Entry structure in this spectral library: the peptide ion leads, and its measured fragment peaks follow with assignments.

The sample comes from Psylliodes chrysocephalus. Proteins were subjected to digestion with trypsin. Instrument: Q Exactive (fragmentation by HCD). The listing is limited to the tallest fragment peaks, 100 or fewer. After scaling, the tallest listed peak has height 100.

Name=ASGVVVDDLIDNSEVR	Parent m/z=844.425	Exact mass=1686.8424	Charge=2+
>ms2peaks
- (120.081 8)
- (129.102 30)
- (130.086 5)
- (136.076 9)
- (147.113 9)
- (159.092 21)
- (169.097 7)
- (169.134 27)
- (171.150 7)
- (175.119 14) y1
- (183.150 5)
- (185.166 6)
- (197.129 18)
- (198.087 23) b3-H2O
- (201.123 21)
- (211.144 5)
- (215.139 32)
- (216.098 17) b3
- (226.119 6)
- (228.098 26)
- (229.119 8)
- (243.134 100)
- (244.133 15)
- (246.109 24)
- (248.161 8)
- (254.150 6)
- (256.166 7) internal GVV
- (269.161 6)
- (270.145 6)
- (274.188 7) y2
- (282.181 7)
- (287.171 55) a4
- (297.156 5) b4-H2O
- (299.172 17)
- (315.166 57) b4
- (317.183 5)
- (325.186 10)
- (327.166 22)
- (342.203 11)
- (343.199 12) internal SGVV
- (359.135 16)
- (369.175 7)
- (369.221 10)
- (386.240 20) a5
- (396.226 6) b5-H2O
- (414.235 36) b5
- (439.256 5)
- (450.272 6)
- (463.287 7)
- (495.261 6)
- (513.303 7) b6
- (529.262 9)
- (552.354 6)
- (588.796 35)
- (604.305 21) y5
- (648.358 5)
- (664.338 9)
- (672.842 21)
- (673.346 82)
- (675.366 30)
- (719.333 30) y6
- (722.372 6)
- (722.880 16)
- (739.333 6)
- (758.423 9)
- (763.383 8)
- (789.441 10)
- (796.338 23)
- (832.416 30) y7
- (857.484 6)
- (859.499 6)
- (860.490 5)
- (876.472 6)
- (895.410 15)
- (924.502 7)
- (925.498 10)
- (945.499 20) y8
- (946.515 21)
- (958.535 7)
- (965.506 8)
- (966.448 15)
- (977.511 11)
- (1024.568 8)
- (1060.523 24) y9
- (1061.547 8)
- (1071.608 7)
- (1092.549 6)
- (1117.633 7)
- (1149.560 33)
- (1175.555 67) y10
- (1206.619 6)
- (1216.593 10)
- (1247.626 6)
- (1248.635 11)
- (1274.622 76) y11
- (1313.748 5)
- (1344.673 83)
- (1373.689 44) y12
- (1392.688 6)
- (1393.694 6)
END
Probability correct: 0.90

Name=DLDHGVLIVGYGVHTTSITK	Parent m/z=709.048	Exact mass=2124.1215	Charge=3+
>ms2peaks
- (147.113 7) y1
- (169.133 3)
- (171.113 4)
- (187.143 4)
- (197.128 4)
- (199.180 4)
- (201.123 8) a2
- (214.155 9)
- (215.138 3)
- (226.155 3)
- (227.176 4)
- (228.134 3)
- (229.118 3) b2
- (232.139 4)
- (233.128 2)
- (242.149 4)
- (244.165 3)
- (248.160 7) y2
- (254.150 14)
- (261.124 4)
- (270.181 3)
- (272.123 3)
- (272.160 15)
- (283.145 2)
- (284.195 3)
- (311.171 9)
- (329.182 11)
- (330.179 2)
- (339.238 10)
- (340.225 2)
- (357.250 6)
- (367.235 7)
- (381.222 3)
- (394.218 7) y7++
- (396.263 4)
- (397.241 4)
- (407.227 2)
- (414.271 10)
- (424.255 25)
- (437.288 4)
- (442.265 18)
- (453.210 4) a4
- (454.232 3)
- (465.282 11)
- (472.264 4) y9++
- (481.204 4) b4
- (509.344 6)
- (527.357 7)
- (537.340 17)
- (538.226 3) b5
- (545.341 5)
- (549.322 2) y5
- (555.355 3)
- (582.306 4) y11++
- (584.301 3)
- (594.670 7) y17+++
- (595.333 2)
- (598.331 4)
- (602.314 43)
- (631.844 4) y12++
- (633.012 3) y18+++
- (637.292 8) b6
- (650.375 7) y6
- (660.366 6)
- (686.327 2)
- (691.350 3)
- (699.865 15)
- (703.043 6) prec-H2O+++
- (716.326 3)
- (738.383 3) b14++
- (745.421 2)
- (750.376 12) b7
- (763.397 9)
- (765.377 4)
- (787.432 10) y7
- (789.408 3)
- (810.409 15)
- (822.967 3) y16++
- (844.419 4)
- (846.432 13)
- (862.430 100)
- (864.453 6)
- (873.944 4) b17-H2O++
- (909.468 3)
- (943.517 6) y9
- (957.460 2)
- (962.531 4) b9
- (975.490 11)
- (1010.518 3)
- (1019.550 5) b10
- (1032.536 26)
- (1077.563 3)
- (1088.557 4)
- (1106.596 3) y10
- (1145.610 5) y11-H2O
- (1157.595 3)
- (1163.603 8) y11
- (1175.588 12)
- (1239.633 3) b12
- (1262.677 3) y12
END
Probability correct: 0.99

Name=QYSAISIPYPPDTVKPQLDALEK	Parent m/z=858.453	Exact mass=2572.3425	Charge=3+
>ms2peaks
- (198.123 2)
- (201.124 2) internal IS
- (228.134 1)
- (233.128 6) internal PY-CO
- (240.134 1)
- (244.093 1)
- (246.124 2)
- (247.107 5)
- (254.150 1) internal SAI-H2O
- (258.144 2) y2-H2O
- (261.123 8) internal PY
- (264.134 11) a2
- (272.160 2) internal SAI
- (274.119 2) b2-H2O
- (275.102 2) b2-NH3
- (276.156 3) y2
- (285.156 5)
- (292.129 8) b2
- (298.175 2) internal SIP
- (304.129 1) internal YSA-H2O
- (310.140 2) internal PPD
- (311.173 2)
- (322.139 1) internal YSA
- (341.182 5)
- (344.123 3)
- (357.176 2) internal QLD
- (358.175 1) internal PYP
- (359.192 2) internal SAIS
- (361.151 3) b3-H2O
- (362.133 4) b3-NH3
- (379.161 3) b3
- (387.165 2)
- (389.239 1) y3
- (405.172 2)
- (407.230 1)
- (414.198 11)
- (415.158 7)
- (432.187 7) b4-H2O
- (433.172 11) b4-NH3
- (434.258 1)
- (435.224 2) internal YSAI
- (450.198 5) b4
- (454.272 2)
- (460.276 5) y4
- (474.236 2)
- (482.261 2)
- (510.255 3) internal PPDTV
- (518.262 3)
- (527.283 3)
- (535.289 2) a5
- (543.255 1)
- (545.271 3) b5-H2O
- (546.255 4) b5-NH3
- (563.283 3) b5
- (575.305 1) y5
- (597.265 1)
- (614.293 7)
- (615.280 8)
- (632.303 6) b6-H2O
- (633.293 4) b6-NH3
- (638.351 7) internal PPDTVK
- (650.315 2) b6
- (661.387 2)
- (693.356 2)
- (702.871 3)
- (727.388 7)
- (727.901 2)
- (728.379 2)
- (745.389 5) b7-H2O
- (766.919 5) y14-H2O++
- (775.925 100) y14++
- (852.456 6) prec-H2O+++
- (874.502 5)
- (898.467 2)
- (905.983 40) y16++
- (913.498 12) y8
- (962.526 7) y17++
- (987.590 3)
- (1005.508 3) b9-H2O
- (1006.041 8) y18++
- (1041.594 4) y9
- (1062.586 3) y19++
- (1088.633 4)
- (1091.574 2)
- (1098.104 1) y20++
- (1141.626 3) y21++
- (1142.113 3)
- (1142.597 1)
- (1175.672 1)
- (1189.680 8)
- (1241.711 3) y11
- (1275.704 1)
- (1302.763 4)
- (1431.806 3)
- (1453.792 8) y13
- (1545.851 2)
- (1550.845 11) y14
- (1713.901 1) y15
- (1810.968 5) y16
- (1812.919 1)
END
Probability correct: 0.99

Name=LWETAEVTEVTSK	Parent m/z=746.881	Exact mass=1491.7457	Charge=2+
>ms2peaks
- (104.053 3)
- (113.108 4)
- (120.081 4)
- (129.102 7) y1-H2O
- (130.065 8)
- (130.086 4) y1-NH3
- (132.081 12)
- (132.614 3)
- (136.076 3)
- (141.102 83)
- (147.113 10) y1
- (155.082 4) internal TA-H2O
- (159.092 21) imm(W)
- (170.061 3)
- (171.113 3)
- (173.092 8) internal TA
- (175.120 4)
- (185.093 3)
- (187.087 33)
- (201.087 14)
- (201.124 3) internal VT
- (213.087 6) internal ET-H2O
- (216.102 3)
- (227.066 3)
- (229.119 3) internal EV
- (231.096 4) internal ET
- (234.145 8) y2
- (255.149 3)
- (272.129 4)
- (272.176 79) a2
- (284.124 4) internal ETA-H2O
- (288.134 3) internal WE-CO
- (294.181 6)
- (299.102 5)
- (300.171 100) b2
- (302.134 5) internal ETA
- (312.154 7) internal EVT-H2O
- (316.129 15) internal WE
- (330.129 3)
- (330.168 4) internal EVT
- (335.192 23) y3
- (371.139 4)
- (399.168 4) internal WET-H2O
- (401.212 3)
- (413.170 4)
- (417.177 5) internal WET
- (425.224 3)
- (429.212 18) b3
- (431.180 3) internal ETAE
- (434.261 15) y4
- (440.282 3)
- (459.209 3) internal EVTE
- (470.203 6)
- (484.245 3)
- (488.214 4) internal WETA
- (502.253 2)
- (512.244 8)
- (526.228 10)
- (530.260 9) b4
- (554.740 4)
- (563.304 12) y5
- (583.289 5) b5-H2O
- (595.273 3)
- (596.287 9)
- (601.305 4)
- (613.281 5)
- (631.295 6)
- (658.271 6)
- (664.351 32) y6
- (672.821 5)
- (681.334 5) y12-H2O++
- (681.826 5) y12-NH3++
- (707.323 3)
- (712.336 4) b6-H2O
- (724.339 7)
- (729.388 3)
- (730.348 7)
- (737.875 3) prec-H2O++
- (742.327 5)
- (760.330 4)
- (763.418 23) y7
- (789.305 6)
- (839.380 4)
- (841.397 3)
- (859.411 4)
- (874.453 3) y8-H2O
- (892.462 33) y8
- (942.446 2)
- (954.392 5)
- (963.498 32) y9
- (995.641 2)
- (1046.528 4) y10-H2O
- (1051.448 6)
- (1064.547 57) y10
- (1108.474 6)
- (1175.578 19) y11-H2O
- (1193.589 80) y11
- (1223.505 4)
- (1352.564 3)
- (1379.680 3) y12
END
Probability correct: 0.99

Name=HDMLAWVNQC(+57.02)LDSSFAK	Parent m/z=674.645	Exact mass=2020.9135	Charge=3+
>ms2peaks
- (141.102 10)
- (147.113 18) y1
- (157.097 5)
- (159.092 65) imm(W)
- (173.092 12)
- (173.128 7)
- (175.119 13)
- (183.149 5)
- (185.165 9)
- (187.087 19)
- (187.145 6)
- (199.181 13)
- (200.139 6) y2-H2O
- (201.124 10) y2-NH3
- (203.102 10)
- (212.103 10)
- (213.160 6)
- (214.118 9) internal VN
- (218.150 15) y2
- (219.150 5)
- (226.083 10)
- (227.176 8)
- (228.134 6)
- (230.078 6)
- (233.164 8)
- (242.150 6)
- (243.109 18) internal NQ
- (244.165 5)
- (246.126 6)
- (253.093 18) b2
- (263.139 15)
- (267.150 14)
- (272.174 6)
- (305.111 6)
- (318.181 6)
- (325.151 6)
- (342.178 6) internal VNQ
- (363.673 6)
- (365.218 12) y3
- (366.123 6) b3-H2O
- (377.670 14) b6++
- (384.131 11) b3
- (389.150 6) internal C(+57.02)LD
- (410.172 6)
- (452.251 11) y4
- (466.263 8)
- (469.222 7) a4
- (474.235 6)
- (484.793 6)
- (497.217 24) b4
- (519.239 8) y9-H2O++
- (536.298 7)
- (539.284 27) y5
- (540.272 10)
- (547.264 5)
- (548.267 7)
- (567.749 8)
- (568.254 94) b5
- (585.347 9)
- (620.278 7)
- (636.298 5) y6-H2O
- (637.281 6) y6-NH3
- (641.250 5)
- (654.310 49) y6
- (710.341 6)
- (719.360 9)
- (720.351 9)
- (724.339 11)
- (726.342 19) a6
- (732.366 7)
- (748.407 5)
- (754.335 100) b6
- (759.413 5)
- (767.394 48) y7
- (789.413 5)
- (802.881 11)
- (825.409 7) a7
- (838.420 5)
- (847.402 5)
- (848.404 8)
- (853.402 31) b7
- (867.418 7)
- (917.467 5)
- (927.426 45) y8
- (931.539 8)
- (932.521 5)
- (937.455 6)
- (967.453 8) b8
- (968.964 8)
- (1008.524 6)
- (1037.470 5) y9-H2O
- (1038.447 14) y9-NH3
- (1053.485 11)
- (1055.481 13) y9
- (1087.580 8)
- (1088.565 5)
- (1134.497 7)
- (1135.522 11)
- (1152.493 11) y10-NH3
- (1169.526 30) y10
END
Probability correct: 0.99

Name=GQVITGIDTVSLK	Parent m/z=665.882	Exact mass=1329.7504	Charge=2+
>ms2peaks
- (101.071 2) imm(Q)
- (103.721 1)
- (120.081 3)
- (129.066 5)
- (129.102 6) y1-H2O
- (130.086 2) y1-NH3
- (136.076 13)
- (141.065 3)
- (143.118 2) internal GI-CO
- (147.113 7) y1
- (152.034 3)
- (158.093 2) a2
- (159.092 4)
- (169.061 17) b2-NH3
- (171.113 2) internal GI
- (173.129 3) internal TV-CO
- (175.119 2)
- (185.165 17) internal VI-CO
- (186.087 100) b2
- (187.145 1) internal IT-CO
- (201.124 2) internal TV
- (213.160 12) internal VI
- (215.139 6) internal IT
- (240.134 4)
- (243.133 4)
- (257.160 2) a3
- (258.144 2)
- (260.196 2) y2
- (261.157 3)
- (268.129 3) b3-NH3
- (285.155 52) b3
- (287.135 3)
- (288.201 3)
- (314.208 2) internal VIT
- (341.181 1)
- (347.229 12) y3
- (353.216 4)
- (370.245 2) a4
- (381.211 2) b4-NH3
- (386.204 3)
- (387.190 2) internal TGID
- (398.241 3) b4
- (399.223 2)
- (446.298 3) y4
- (454.266 2)
- (482.262 2) b5-NH3
- (499.286 2) b5
- (547.345 7) y5
- (564.336 3) y11-H2O++
- (569.292 3)
- (638.312 1)
- (641.298 2)
- (662.372 8) y6
- (714.830 3)
- (751.392 2)
- (771.365 3)
- (775.455 4) y7
- (787.415 2)
- (832.478 23) y8
- (835.885 3)
- (892.438 2)
- (901.432 3)
- (915.509 2) y9-H2O
- (933.525 45) y9
- (944.510 1)
- (1028.594 2) y10-H2O
- (1046.609 27) y10
- (1145.682 12) y11
END
Probability correct: 0.99